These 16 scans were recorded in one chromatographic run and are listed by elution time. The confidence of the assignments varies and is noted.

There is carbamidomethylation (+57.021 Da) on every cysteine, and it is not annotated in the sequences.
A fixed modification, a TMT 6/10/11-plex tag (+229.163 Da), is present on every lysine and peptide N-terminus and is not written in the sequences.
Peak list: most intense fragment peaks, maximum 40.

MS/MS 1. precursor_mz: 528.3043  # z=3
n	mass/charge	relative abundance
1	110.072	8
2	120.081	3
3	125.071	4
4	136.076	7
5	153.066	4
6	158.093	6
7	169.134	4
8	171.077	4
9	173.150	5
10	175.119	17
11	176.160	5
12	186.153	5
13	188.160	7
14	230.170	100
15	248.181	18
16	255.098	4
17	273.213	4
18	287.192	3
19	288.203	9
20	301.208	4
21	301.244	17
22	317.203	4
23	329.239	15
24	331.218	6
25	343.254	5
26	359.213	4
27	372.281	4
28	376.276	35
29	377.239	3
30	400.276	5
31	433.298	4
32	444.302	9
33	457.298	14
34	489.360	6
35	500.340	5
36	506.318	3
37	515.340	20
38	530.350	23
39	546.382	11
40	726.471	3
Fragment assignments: tag ion at 230.170; b1 at 331.218; y1 at 376.276; b2 at 444.302; y2 at 489.360; b3 at 515.340; y3 at 546.382
Potential peptides:
  TIAM(ox)GSTEGLK picked at isotope +1: very strong

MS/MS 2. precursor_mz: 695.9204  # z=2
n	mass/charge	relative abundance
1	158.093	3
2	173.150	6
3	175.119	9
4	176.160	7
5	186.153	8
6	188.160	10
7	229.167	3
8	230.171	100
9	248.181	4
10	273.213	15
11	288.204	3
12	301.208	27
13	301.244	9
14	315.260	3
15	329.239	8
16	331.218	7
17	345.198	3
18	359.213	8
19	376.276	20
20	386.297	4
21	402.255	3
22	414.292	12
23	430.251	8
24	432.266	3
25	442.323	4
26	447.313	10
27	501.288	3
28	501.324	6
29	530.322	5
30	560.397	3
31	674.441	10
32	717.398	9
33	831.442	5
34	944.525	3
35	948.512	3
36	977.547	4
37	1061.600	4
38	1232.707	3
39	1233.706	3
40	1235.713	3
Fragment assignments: tag ion at 230.171; a1 at 273.213; b1 at 301.208; y1 at 376.276; a2 at 386.297; b2 at 414.292; y2 at 447.313; b3 at 501.324; y3 at 560.397; y4 at 674.441; b5 at 717.398; b6 at 831.442; b7 at 944.525; y7 at 977.547
Potential peptides:
  ALSTDNLAK: very strong

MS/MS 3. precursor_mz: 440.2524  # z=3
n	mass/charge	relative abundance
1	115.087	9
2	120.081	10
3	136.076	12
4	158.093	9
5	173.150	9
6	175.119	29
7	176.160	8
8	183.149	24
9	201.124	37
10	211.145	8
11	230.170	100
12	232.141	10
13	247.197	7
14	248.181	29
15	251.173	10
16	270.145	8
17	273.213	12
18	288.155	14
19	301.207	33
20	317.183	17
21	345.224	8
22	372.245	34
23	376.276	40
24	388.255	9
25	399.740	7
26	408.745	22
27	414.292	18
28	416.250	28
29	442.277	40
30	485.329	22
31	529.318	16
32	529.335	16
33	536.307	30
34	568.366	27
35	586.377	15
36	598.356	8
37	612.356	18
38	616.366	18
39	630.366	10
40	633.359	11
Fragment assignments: y1-NH3 at 158.093; y1 at 175.119; tag ion at 230.170; y2 at 232.141; a1 at 273.213; b1 at 301.207; y3 at 345.224; b2 at 414.292; y4 at 442.277; b3 at 529.318; b4-H2O at 612.356; b4 at 630.366
Potential peptides:
  AIDTM(ox)VPIGR picked at isotope +1: very strong

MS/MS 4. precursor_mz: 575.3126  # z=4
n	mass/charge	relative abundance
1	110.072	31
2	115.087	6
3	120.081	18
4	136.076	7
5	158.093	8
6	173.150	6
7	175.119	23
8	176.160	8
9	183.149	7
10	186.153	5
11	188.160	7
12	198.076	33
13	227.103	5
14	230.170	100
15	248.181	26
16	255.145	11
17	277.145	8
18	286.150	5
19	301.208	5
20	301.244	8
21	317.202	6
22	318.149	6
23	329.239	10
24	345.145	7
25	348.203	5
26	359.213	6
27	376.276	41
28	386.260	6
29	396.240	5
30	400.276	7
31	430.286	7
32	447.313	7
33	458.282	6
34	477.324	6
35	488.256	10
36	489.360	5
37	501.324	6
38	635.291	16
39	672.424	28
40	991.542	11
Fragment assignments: H immonium at 110.072; tag ion at 230.170; internal-PLH at 348.203; b1 at 359.213; y1 at 376.276; y2-NH3 at 430.286; y2 at 447.313; b2 at 488.256; y3-NH3 at 501.324; b3 at 635.291; y5 at 672.424
Potential peptides:
  EEM(ox)VSDALSAPLHPGAAK picked at isotope +1: strong

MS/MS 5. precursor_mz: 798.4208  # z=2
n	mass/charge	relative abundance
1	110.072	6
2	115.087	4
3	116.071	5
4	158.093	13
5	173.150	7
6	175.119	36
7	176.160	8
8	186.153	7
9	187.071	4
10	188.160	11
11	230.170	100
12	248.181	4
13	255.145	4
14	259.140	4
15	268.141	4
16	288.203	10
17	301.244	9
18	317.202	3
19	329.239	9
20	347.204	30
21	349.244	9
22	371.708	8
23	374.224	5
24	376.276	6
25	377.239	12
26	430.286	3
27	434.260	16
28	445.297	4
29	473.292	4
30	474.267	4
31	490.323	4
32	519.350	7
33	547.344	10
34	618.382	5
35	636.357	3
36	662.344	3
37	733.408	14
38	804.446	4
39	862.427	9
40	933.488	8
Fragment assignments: y1-NH3 at 158.093; y1 at 175.119; internal-AD at 187.071; tag ion at 230.170; y2-NH3 at 259.140; y3 at 347.204; a1 at 349.244; b1 at 377.239; b2 at 434.260; a3 at 519.350; b3 at 547.344; b4 at 618.382; y6 at 662.344; b5 at 733.408; b6 at 804.446; y8 at 862.427; b7 at 933.488
Potential peptides:
  FGLADAEVTDATR picked at isotope +1: very strong

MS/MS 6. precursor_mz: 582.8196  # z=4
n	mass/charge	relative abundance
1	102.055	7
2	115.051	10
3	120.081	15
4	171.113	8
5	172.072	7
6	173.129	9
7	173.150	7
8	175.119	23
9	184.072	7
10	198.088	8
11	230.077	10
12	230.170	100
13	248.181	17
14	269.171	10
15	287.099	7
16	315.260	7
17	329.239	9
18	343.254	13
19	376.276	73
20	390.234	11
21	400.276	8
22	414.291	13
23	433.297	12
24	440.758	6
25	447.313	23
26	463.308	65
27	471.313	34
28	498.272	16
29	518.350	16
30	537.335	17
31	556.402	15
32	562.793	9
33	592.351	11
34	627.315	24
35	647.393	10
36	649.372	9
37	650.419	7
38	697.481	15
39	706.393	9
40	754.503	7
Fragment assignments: E immonium at 102.055; tag ion at 230.170; b3++ at 269.171; y1 at 376.276; b5++ at 390.234; b2 at 400.276; b6++ at 440.758; y2 at 447.313; b7++ at 498.272; y3 at 518.350; b3 at 537.335; b8++ at 562.793; b9++ at 627.315; y4 at 647.393; b4 at 650.419
Potential peptides:
  GIHIETDEEVQSLEAAK picked at isotope +1: very strong

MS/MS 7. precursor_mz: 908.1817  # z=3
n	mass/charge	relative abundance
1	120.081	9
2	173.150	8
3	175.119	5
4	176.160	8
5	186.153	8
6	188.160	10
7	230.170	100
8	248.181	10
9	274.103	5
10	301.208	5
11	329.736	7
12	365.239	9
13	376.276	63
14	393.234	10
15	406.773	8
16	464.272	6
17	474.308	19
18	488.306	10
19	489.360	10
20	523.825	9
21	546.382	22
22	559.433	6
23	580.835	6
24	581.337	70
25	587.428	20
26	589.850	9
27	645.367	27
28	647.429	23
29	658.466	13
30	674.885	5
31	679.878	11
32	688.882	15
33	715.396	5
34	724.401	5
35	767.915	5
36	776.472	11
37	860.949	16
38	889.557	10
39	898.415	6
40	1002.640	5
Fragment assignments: none made
Potential peptides: unidentified

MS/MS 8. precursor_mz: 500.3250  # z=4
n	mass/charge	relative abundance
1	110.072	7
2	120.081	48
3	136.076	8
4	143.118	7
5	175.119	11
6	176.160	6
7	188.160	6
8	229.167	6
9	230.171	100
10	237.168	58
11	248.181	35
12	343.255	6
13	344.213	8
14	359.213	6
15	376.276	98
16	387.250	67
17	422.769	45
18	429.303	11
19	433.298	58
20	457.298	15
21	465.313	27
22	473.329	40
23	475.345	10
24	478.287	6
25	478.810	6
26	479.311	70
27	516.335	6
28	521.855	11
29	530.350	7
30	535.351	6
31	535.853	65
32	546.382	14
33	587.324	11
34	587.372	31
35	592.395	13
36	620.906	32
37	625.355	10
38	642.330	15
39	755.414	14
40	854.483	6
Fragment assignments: tag ion at 230.171; y2++ at 237.168; y1 at 376.276; b3++ at 387.250; b4++ at 422.769; y2 at 473.329; b5++ at 479.311; y3 at 530.350; b6++ at 535.853; y4 at 587.372; b7++ at 592.395; b8++ at 620.906
Potential peptides:
  KADAILLGAVGGPK picked at isotope +1: very strong

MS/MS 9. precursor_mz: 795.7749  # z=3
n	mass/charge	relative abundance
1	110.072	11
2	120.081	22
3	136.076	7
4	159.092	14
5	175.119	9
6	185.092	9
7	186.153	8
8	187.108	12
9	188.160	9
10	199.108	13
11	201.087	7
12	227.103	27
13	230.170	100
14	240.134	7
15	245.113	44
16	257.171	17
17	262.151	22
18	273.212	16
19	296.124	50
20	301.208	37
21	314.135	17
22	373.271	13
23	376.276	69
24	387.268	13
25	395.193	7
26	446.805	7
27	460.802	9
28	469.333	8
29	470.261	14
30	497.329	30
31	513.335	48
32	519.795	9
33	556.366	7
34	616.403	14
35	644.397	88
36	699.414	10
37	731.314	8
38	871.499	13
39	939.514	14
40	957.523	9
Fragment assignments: H immonium at 110.072; F immonium at 120.081; W immonium at 159.092; internal-SV at 187.108; internal-PE-CO at 199.108; internal-AE at 201.087; internal-PE at 227.103; tag ion at 230.170; y2++ at 257.171; a1 at 273.212; internal-PES-H2O at 296.124; b1 at 301.208; internal-PES at 314.135; y1 at 376.276; a3 at 469.333; b3 at 497.329; y2 at 513.335; a4 at 616.403; b4 at 644.397; y3 at 699.414; y5 at 871.499; b7-H2O at 939.514; b7 at 957.523
Potential peptides:
  APVFPESVAEGTVATWHK picked at isotope +1: strong

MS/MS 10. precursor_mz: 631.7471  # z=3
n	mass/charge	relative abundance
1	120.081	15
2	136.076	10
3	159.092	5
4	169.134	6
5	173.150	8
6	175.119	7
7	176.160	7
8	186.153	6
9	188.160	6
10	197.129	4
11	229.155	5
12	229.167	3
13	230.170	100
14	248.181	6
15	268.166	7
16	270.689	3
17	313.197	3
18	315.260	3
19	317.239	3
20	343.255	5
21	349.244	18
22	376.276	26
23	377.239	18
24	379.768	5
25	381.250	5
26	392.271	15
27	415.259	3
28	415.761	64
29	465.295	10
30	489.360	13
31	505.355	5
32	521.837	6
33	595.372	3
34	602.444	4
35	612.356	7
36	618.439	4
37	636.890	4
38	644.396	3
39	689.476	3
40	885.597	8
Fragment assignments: F immonium at 120.081; tag ion at 230.170; b2-H2O++ at 349.244; y1 at 376.276; b3++ at 415.761; b4++ at 465.295; y2 at 489.360; b5++ at 521.837; b6++ at 595.372; y3 at 602.444; b7-H2O++ at 636.890; y9-H2O++ at 644.396
Potential peptides:
  KQDVIFTILK picked at isotope +1: very strong

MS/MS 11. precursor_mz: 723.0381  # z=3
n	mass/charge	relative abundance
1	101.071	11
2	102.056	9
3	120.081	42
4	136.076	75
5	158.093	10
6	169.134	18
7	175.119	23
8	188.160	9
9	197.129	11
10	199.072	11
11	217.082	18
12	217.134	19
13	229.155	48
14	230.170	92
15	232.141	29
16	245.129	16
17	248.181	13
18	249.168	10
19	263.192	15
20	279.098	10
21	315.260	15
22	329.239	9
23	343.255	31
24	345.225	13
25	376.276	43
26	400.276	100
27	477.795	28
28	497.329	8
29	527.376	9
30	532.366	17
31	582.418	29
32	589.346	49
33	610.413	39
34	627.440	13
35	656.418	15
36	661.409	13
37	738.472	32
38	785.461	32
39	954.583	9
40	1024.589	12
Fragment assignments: Q immonium at 101.071; E immonium at 102.056; F immonium at 120.081; Y immonium at 136.076; y1-NH3 at 158.093; y1 at 175.119; internal-DT-H2O at 199.072; internal-DT at 217.082; internal-PF-CO at 217.134; tag ion at 230.170; y2 at 232.141; internal-PF at 245.129; internal-YD at 279.098; a1 at 315.260; b1 at 343.255; y3 at 345.225; b2 at 400.276; b3 at 497.329; a4 at 582.418; y5 at 589.346; b4 at 610.413; b5 at 738.472
Potential peptides:
  LGPLQYDTDSEEPFLGR picked at isotope +1: very strong

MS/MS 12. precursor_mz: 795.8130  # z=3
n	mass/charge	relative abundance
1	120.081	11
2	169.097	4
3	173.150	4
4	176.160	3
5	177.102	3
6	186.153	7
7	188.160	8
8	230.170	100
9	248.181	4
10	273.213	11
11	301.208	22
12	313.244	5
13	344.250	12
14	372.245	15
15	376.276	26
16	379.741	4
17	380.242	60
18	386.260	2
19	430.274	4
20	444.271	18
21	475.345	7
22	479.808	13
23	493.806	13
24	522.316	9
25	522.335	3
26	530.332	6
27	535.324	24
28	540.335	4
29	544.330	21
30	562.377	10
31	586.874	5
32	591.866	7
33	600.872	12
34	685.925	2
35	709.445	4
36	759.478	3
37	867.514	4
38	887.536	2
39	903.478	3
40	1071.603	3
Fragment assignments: F immonium at 120.081; tag ion at 230.170; y1 at 376.276; b3++ at 380.242; b4++ at 444.271; y2 at 475.345; b5++ at 493.806; b6-H2O++ at 535.324; b6++ at 544.330; y3 at 562.377; b7-H2O++ at 591.866; b7++ at 600.872; b9++ at 685.925; y4 at 709.445; b3 at 759.478; y6 at 867.514; b4 at 887.536; y8 at 1071.603
Potential peptides:
  KGDQVTLIGFGTFSVK picked at isotope +1: very strong

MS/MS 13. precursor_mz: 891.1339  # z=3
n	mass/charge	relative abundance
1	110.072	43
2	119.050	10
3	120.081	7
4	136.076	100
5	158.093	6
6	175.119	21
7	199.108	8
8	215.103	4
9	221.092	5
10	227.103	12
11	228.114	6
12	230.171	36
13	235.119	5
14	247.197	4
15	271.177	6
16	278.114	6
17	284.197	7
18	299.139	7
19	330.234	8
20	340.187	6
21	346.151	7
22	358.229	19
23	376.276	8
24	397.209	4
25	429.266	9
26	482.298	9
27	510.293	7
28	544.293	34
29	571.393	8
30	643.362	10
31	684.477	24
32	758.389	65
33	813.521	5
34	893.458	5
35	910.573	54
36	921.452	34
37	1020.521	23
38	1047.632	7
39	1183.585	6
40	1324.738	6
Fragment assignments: H immonium at 110.072; Y immonium at 136.076; y1-NH3 at 158.093; y1 at 175.119; internal-PE-CO at 199.108; internal-DV at 215.103; internal-YG at 221.092; internal-PE at 227.103; tag ion at 230.171; internal-HP at 235.119; y2-NH3 at 271.177; internal-YGG at 278.114; internal-LGL at 284.197; a1 at 330.234; internal-PEL at 340.187; b1 at 358.229; internal-PELG at 397.209; b2 at 429.266; internal-PELGL at 510.293; b3 at 544.293; y5 at 571.393; b4 at 643.362; y6 at 684.477; b5 at 758.389; y7 at 813.521; a6 at 893.458; y8 at 910.573; b6 at 921.452; b7 at 1020.521; y9 at 1047.632; b8 at 1183.585; y12 at 1324.738
Potential peptides:
  QADVDYVYYGGYHPELGLILR picked at isotope +1: very strong

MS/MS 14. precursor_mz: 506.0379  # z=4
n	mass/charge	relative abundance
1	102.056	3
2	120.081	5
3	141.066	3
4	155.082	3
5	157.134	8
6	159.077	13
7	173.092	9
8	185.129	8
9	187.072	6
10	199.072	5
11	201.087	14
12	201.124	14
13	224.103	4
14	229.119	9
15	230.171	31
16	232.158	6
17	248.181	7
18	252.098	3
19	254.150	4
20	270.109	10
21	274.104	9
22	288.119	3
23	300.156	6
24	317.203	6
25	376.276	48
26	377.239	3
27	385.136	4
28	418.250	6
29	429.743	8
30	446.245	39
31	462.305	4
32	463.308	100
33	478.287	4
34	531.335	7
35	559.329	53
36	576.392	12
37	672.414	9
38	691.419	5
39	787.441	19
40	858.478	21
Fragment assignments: E immonium at 102.056; internal-SA-H2O at 141.066; internal-AI-CO at 157.134; internal-SA at 159.077; internal-AE-CO at 173.092; internal-AI at 185.129; internal-DA at 187.072; internal-AE at 201.087; internal-IS at 201.124; internal-ID at 229.119; tag ion at 230.171; y2++ at 232.158; internal-AES-H2O at 270.109; internal-SAD at 274.104; internal-AES at 288.119; internal-IDA at 300.156; b1 at 317.203; y1 at 376.276; a2 at 418.250; b2 at 446.245; y2 at 463.308; a3 at 531.335; b3 at 559.329; y3 at 576.392; b4 at 672.414; y4 at 691.419; b5 at 787.441; b6 at 858.478
Potential peptides:
  SELIDAIAESADISK picked at isotope +1: very strong

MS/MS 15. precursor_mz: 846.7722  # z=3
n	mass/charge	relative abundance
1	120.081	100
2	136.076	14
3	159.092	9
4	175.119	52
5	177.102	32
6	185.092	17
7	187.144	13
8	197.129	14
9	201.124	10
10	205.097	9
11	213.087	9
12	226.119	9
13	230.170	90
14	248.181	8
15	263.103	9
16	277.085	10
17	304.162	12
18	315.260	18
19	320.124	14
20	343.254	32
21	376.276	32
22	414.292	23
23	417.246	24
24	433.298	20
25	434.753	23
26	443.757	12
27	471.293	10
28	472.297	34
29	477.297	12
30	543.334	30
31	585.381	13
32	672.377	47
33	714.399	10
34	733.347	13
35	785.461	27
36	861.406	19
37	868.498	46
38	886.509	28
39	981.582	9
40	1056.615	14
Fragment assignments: F immonium at 120.081; y1 at 175.119; internal-GF-CO at 177.102; internal-VT at 201.124; internal-GF at 205.097; tag ion at 230.170; internal-FD at 263.103; y2 at 304.162; a1 at 315.260; internal-GFD at 320.124; b1 at 343.254; b2 at 414.292; y3 at 417.246; b3 at 543.334; b4 at 672.377; y6 at 733.347; b5 at 785.461; y8 at 861.406; b6-H2O at 868.498; b6 at 886.509; b7-H2O at 981.582; b8 at 1056.615
Potential peptides:
  IAEELTLGFDGVTTGASNDIER picked at isotope +1: very strong

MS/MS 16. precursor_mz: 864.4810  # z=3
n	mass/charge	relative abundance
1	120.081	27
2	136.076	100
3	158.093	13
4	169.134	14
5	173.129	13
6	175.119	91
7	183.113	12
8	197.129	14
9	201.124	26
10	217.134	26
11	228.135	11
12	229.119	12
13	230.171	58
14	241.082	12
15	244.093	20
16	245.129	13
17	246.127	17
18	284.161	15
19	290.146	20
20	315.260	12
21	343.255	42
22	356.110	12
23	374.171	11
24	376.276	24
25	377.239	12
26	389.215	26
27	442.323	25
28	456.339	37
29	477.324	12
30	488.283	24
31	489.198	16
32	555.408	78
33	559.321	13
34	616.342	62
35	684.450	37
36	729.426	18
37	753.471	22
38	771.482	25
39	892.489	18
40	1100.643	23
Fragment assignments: Y immonium at 136.076; y1-NH3 at 158.093; internal-SL-CO at 173.129; y1 at 175.119; internal-SL-H2O at 183.113; internal-SL at 201.124; internal-GAV at 228.135; internal-VE at 229.119; tag ion at 230.171; internal-DQ at 244.093; y2 at 290.146; a1 at 315.260; b1 at 343.255; y3 at 389.215; b2 at 456.339; y4 at 488.283; b3 at 555.408; y5 at 559.321; y6 at 616.342; b4 at 684.450; y7 at 729.426; b5-H2O at 753.471; b5 at 771.482; y8 at 892.489; b8 at 1100.643
Potential peptides:
  ILVESLTDIDQELYLGAVVDR picked at isotope +1: very strong

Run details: Digested with trypsin. Instrument used: Q Exactive HF. Fragmentation used: HCD.